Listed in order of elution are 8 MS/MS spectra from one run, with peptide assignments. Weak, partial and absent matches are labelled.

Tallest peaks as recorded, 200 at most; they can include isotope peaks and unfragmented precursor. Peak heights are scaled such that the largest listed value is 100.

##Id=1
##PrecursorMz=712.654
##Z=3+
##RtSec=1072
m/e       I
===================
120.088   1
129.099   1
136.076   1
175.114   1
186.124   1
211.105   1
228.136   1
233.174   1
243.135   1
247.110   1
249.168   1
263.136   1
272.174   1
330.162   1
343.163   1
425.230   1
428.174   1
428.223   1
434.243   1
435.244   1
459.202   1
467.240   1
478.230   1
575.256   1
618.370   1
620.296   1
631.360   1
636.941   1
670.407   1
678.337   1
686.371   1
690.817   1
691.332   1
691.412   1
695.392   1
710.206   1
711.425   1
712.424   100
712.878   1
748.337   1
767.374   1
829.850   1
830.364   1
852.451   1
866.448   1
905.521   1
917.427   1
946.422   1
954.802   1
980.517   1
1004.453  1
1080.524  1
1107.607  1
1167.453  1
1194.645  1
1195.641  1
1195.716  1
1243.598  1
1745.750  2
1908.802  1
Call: GAVYSYDPVGSYEREQC[Carbamidomethyl]R 90%
Share of listed intensity explained: 6%; Residues the ladder does not order: G1-A2, Y6-D7, P8-E13, R14-R18
Labelled peaks: 136.076 Imm-Y; 228.136 b3+; 478.230 b5+; 636.941 y15+++; 690.817 y11++; 748.337 y5+; 829.850 y13++; 1004.453 y16++; 1745.750 y14+; 1908.802 y15+

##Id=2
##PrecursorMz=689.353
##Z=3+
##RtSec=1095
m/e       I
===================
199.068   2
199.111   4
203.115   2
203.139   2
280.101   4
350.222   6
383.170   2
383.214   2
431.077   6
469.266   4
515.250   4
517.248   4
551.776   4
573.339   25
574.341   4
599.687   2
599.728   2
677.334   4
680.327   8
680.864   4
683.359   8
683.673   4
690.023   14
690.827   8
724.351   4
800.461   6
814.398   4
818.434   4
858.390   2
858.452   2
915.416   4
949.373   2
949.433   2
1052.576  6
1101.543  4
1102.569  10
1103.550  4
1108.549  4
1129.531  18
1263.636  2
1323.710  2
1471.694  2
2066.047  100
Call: RPDC[Carbamidomethyl]TLATVDHNIPTISR 90%
Share of listed intensity explained: 57%; Residues the ladder does not order: R1-L6, T8-D10, N12-I13, P14-R18
Labelled peaks: 469.266 y8++; 573.339 y5+; 574.341 y5+ iso1; 683.359 p-H2O+++; 683.673 p-NH3+++; 800.461 y7+; 814.398 b7+; 1101.543 a10+; 1129.531 b10+; 1323.710 y12+; 2066.047 p+

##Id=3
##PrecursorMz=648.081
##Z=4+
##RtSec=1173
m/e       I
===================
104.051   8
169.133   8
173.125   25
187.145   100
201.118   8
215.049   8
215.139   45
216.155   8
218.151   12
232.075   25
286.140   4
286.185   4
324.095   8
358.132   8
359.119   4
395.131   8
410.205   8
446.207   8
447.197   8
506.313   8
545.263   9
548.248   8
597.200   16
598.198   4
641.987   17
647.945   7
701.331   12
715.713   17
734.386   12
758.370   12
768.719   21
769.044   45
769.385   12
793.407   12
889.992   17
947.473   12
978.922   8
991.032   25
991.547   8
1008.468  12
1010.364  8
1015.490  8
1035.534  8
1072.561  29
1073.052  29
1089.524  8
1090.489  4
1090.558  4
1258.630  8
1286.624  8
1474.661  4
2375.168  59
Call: TLAC[Carbamidomethyl]YSDAIVLRHPEESSASIAAK 90%
Share of listed intensity explained: 44%; Residues the ladder does not order: T1-L2, S6-D7, A8-S18, A19-A22, A23-K24
Labelled peaks: 187.145 a2+; 215.139 b2+; 218.151 y2+; 232.075 internal AC[Carbamidomethyl]; 446.207 b4+; 768.719 y21+++; 889.992 y17++; 991.032 y19++; 1015.490 b18++; 1072.561 y20++; 2375.168 y22+

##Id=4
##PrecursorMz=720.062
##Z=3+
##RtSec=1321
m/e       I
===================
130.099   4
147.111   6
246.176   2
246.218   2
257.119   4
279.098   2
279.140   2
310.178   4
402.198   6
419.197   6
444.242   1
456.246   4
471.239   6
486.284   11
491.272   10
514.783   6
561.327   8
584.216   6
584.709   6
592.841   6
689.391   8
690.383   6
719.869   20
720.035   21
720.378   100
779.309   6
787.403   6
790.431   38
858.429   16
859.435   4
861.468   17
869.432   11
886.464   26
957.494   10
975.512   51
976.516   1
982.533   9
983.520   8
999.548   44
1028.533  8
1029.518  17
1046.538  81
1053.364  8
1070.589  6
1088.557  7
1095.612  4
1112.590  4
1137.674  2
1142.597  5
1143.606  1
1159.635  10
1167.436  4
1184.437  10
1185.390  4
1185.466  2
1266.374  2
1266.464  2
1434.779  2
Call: QLEKVSSNIIANATQSDIVK 90%
Share of listed intensity explained: 40%; Residues the ladder does not order: Q1-N8, I10-A11, T14-Q15, S16-V19
Labelled peaks: 147.111 y1+; 402.198 internal SSNI; 444.242 internal EKVS; 491.272 b9-H2O++; 561.327 y5+; 790.431 y7+; 861.468 y8+; 869.432 b8-NH3+; 886.464 b8+; 957.494 y9-H2O+; 975.512 y9+; 976.516 y9+ iso1; 999.548 b9+; 1028.533 y10-H2O+; 1029.518 y10-NH3+; 1095.612 b10-NH3+; 1142.597 y11-NH3+; 1143.606 y11-NH3+ iso1; 1159.635 y11+

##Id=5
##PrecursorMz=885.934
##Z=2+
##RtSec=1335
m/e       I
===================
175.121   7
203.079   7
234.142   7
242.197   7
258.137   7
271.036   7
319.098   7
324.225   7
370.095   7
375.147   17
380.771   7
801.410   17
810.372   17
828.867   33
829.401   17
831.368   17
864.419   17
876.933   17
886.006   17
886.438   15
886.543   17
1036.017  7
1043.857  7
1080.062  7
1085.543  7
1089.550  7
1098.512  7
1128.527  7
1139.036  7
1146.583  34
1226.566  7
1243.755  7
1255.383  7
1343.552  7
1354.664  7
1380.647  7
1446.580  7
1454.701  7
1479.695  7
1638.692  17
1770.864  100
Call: DSATLHGEISTLENAGR 90%
Share of listed intensity explained: 38%; Residues the ladder does not order: D1-T4, L5-H6, E8-E13, N14-G16
Labelled peaks: 175.121 y1+; 375.147 b4+; 829.401 y8-H2O+; 876.933 p-H2O++; 1089.550 y10+; 1146.583 y11+; 1354.664 b13+; 1770.864 p+

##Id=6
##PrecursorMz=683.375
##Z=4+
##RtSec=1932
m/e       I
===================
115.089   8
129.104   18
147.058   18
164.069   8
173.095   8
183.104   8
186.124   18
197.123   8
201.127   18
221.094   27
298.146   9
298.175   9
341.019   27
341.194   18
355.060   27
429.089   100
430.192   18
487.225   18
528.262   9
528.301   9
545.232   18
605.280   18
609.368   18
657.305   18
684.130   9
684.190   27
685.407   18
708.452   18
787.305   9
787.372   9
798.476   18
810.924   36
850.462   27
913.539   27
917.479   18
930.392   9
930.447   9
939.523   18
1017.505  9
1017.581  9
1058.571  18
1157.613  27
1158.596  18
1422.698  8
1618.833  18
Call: KGFAIPAINVTSSSTVVAALEAARDNK 60%
Labelled peaks: 129.104 y1-H2O+; 186.124 b2+; 685.407 b7+; 798.476 b8+; 1058.571 y10+; 1157.613 y11+; 1618.833 y16+

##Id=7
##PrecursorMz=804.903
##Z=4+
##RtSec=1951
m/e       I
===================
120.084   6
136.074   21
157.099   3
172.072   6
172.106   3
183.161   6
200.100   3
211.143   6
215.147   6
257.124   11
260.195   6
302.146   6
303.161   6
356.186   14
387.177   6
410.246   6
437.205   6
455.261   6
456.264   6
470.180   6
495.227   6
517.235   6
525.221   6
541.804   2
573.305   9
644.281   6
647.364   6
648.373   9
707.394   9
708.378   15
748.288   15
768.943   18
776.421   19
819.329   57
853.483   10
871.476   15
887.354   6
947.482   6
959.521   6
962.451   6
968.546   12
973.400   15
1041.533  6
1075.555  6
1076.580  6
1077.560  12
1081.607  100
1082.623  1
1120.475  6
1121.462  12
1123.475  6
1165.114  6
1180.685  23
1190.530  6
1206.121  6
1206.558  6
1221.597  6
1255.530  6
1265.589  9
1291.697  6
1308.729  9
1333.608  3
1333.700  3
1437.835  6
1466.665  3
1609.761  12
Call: GGSMHMFAPGFYGGNGIVGAQVPLGAGLAFAHK 90%
Share of listed intensity explained: 50%; Residues the ladder does not order: G1-H5, M6-F7, P9-G10, Y12-N15, G16-A20, P23-L24, G25-L28, A29-K33
Labelled peaks: 120.084 Imm-F; 136.074 Imm-Y; 172.072 internal GN; 172.106 internal AQ-CO; 200.100 internal AQ; 211.143 internal PL; 257.124 internal GAQ; 302.146 internal PGF; 470.180 b5+; 573.305 y5+; 748.288 b7+; 819.329 b8+; 853.483 y18++; 871.476 y9+; 973.400 b10+; 1081.607 y11+; 1120.475 b11+; 1180.685 y12+; 1291.697 y13-NH3+; 1308.729 y13+

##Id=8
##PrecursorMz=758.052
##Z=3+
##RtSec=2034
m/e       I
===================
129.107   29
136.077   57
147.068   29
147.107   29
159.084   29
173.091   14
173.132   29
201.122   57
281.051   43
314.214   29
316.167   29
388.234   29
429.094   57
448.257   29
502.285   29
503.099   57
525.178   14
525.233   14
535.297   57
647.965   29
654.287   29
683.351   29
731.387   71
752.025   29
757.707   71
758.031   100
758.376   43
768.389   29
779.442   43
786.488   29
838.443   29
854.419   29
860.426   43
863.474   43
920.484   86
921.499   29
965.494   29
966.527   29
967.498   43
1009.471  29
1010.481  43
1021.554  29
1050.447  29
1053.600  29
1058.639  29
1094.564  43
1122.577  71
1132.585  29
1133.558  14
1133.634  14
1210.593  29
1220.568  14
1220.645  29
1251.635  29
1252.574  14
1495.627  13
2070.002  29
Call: YGFIHLYDIETGTNLFVNR 90%
Share of listed intensity explained: 30%; Residues the ladder does not order: Y1-L6, Y7-D8, T13-L15, V17-R19
Labelled peaks: 136.077 Imm-Y; 388.234 y3+; 535.297 y4+; 731.387 b6+; 860.426 b15-H2O++; 863.474 y7+; 920.484 y8+; 1009.471 b8+; 1021.554 y9+; 1094.564 a9+; 1122.577 b9+; 1132.585 y10-H2O+; 1133.558 y10-NH3+

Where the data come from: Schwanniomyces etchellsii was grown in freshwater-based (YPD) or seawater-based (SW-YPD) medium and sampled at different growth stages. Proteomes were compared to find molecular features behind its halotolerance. Conditions of this sample: organism: Schwanniomyces etchellsii; strain: CECT 11406; material: yeast cells. The enzyme used for digestion was trypsin. Run on TripleTOF 6600+.